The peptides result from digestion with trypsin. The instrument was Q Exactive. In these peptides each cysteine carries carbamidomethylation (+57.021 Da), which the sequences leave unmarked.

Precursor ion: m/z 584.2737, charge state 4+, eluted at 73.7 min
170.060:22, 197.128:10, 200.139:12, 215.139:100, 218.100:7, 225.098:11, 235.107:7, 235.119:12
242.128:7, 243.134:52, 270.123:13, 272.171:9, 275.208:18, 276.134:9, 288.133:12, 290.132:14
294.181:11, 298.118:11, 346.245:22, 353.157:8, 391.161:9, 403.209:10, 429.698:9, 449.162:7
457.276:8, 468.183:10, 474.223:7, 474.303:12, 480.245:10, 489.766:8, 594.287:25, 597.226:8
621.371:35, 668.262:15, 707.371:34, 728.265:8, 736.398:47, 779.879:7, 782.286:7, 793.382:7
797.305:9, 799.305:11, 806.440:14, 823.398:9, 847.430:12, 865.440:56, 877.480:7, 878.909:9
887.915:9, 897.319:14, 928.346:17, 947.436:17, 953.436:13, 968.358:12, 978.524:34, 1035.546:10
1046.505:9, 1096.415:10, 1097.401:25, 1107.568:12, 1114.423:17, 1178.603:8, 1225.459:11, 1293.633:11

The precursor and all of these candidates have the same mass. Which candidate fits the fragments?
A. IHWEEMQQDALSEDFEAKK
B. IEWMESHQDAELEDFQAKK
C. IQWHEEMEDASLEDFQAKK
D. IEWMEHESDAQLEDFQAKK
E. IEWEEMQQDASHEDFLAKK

Answer: B
Matching the b and y ions to the spectrum gives 2 for A, 16 for B, 8 for C, 12 for D and 4 for E.

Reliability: near certain, 99%
What each peak is: 200.139 is int AK; 215.139 is a(2); 225.098 is int SH; 243.134 is b(2); 275.208 is y(2); 276.134 is int FQ; 346.245 is y(3); 353.157 is int SHQ; 391.161 is int DFQ; 457.276 is y(4)-17; 468.183 is int SHQD; 474.303 is y(4); 489.766 is y(8)(2+); 621.371 is y(5); 736.398 is y(6); 779.879 is y(13)(2+); 823.398 is y(14)(2+); 847.430 is y(7)-18; 865.440 is y(7); 878.909 is y(15)-18(2+); 887.915 is y(15)(2+); 953.436 is y(16)(2+); 978.524 is y(8); 1107.568 is y(9); 1178.603 is y(10); 1293.633 is y(11)